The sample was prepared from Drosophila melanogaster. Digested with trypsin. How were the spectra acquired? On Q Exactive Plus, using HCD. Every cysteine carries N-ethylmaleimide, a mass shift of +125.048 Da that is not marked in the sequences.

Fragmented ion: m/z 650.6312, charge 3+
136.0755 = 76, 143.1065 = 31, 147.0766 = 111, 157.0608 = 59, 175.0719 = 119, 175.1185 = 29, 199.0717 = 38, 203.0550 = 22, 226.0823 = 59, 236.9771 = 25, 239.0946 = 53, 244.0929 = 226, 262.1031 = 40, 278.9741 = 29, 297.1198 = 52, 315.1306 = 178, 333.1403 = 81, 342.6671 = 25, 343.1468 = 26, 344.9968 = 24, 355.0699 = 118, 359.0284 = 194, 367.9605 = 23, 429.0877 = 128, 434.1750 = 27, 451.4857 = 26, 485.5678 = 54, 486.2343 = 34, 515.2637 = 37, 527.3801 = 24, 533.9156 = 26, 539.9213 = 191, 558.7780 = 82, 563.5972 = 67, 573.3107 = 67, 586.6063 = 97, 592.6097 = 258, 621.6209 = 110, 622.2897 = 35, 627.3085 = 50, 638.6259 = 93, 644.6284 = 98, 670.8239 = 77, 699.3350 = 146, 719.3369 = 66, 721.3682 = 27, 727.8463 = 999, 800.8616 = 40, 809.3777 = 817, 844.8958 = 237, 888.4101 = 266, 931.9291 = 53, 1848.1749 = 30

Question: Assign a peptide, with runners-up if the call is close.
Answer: SSSAYGGSHSQRGDNGNLR
Probability correct: 99%
Competing matches: none in contention

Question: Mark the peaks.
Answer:
ion	m/z
y1	175.1185
y5	573.3107
y9++	515.2637
y10++	558.7780
y11++	627.3085
y12++	670.8239
y13++	699.3350
y14++	727.8463
y15++	809.3777
y16++	844.8958
y16+++	563.5972
y17++	888.4101
y17+++	592.6097
y18++	931.9291
y18+++	621.6209
b2	175.0719
b3	262.1031
b4	333.1403
y14-NH3++	719.3369
y15-NH3++	800.8616
b2-H2O	157.0608
b3-H2O	244.0929
b4-H2O	315.1306
a2	147.0766
p-H2O+++	644.6284
immonium Y	136.0755